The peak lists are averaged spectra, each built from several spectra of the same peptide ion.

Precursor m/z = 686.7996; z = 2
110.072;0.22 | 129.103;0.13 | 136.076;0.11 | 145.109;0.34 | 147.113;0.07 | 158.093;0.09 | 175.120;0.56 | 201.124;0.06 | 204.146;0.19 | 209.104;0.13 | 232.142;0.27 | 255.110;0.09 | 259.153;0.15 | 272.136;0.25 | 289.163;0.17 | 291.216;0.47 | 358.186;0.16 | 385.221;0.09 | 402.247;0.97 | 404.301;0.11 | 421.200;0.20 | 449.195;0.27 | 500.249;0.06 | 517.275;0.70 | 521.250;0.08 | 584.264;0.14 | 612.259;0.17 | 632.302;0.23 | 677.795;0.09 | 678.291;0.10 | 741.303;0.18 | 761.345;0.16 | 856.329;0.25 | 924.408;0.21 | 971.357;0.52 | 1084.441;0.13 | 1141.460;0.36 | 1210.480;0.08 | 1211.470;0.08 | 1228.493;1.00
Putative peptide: [iTRAQ4plex]-SGC[Carbamidomethyl]YEDDINR (99%)
PTMs: an iTRAQ 4-plex tag on the N-terminus and carbamidomethylation on C3
Molecular formula: C52[13C]3H85N16[15N]O22S
Calculated monoisotopic mass: 1371.5847 Da
Intensity explained: 71%
Backbone bonds with an ion: 9 of 9
Fragment ions:
| m/z | ion |
|---|---|
| 136.076 | Y immonium |
| 145.109 | whole tag |
| 158.093 | y1-NH3 |
| 175.120 | y1 |
| 204.146 | a1 |
| 232.142 | b1 |
| 272.136 | y2-NH3 |
| 289.163 | b2 |
| 385.221 | y3-NH3 |
| 402.247 | y3 |
| 421.200 | a3 |
| 449.195 | b3 |
| 500.249 | y4-NH3 |
| 517.275 | y4 |
| 584.264 | a4 |
| 612.259 | b4 |
| 632.302 | y5 |
| 677.795 | precursor-H2O++ |
| 678.291 | precursor-NH3++ |
| 741.303 | b5 |
| 761.345 | y6 |
| 856.329 | b6 |
| 924.408 | y7 |
| 971.357 | b7 |
| 1084.441 | b8 |
| 1141.460 | y9 |

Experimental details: Sample source (organism): Plasmodium falciparum. The technique used to fragment the peptides was HCD.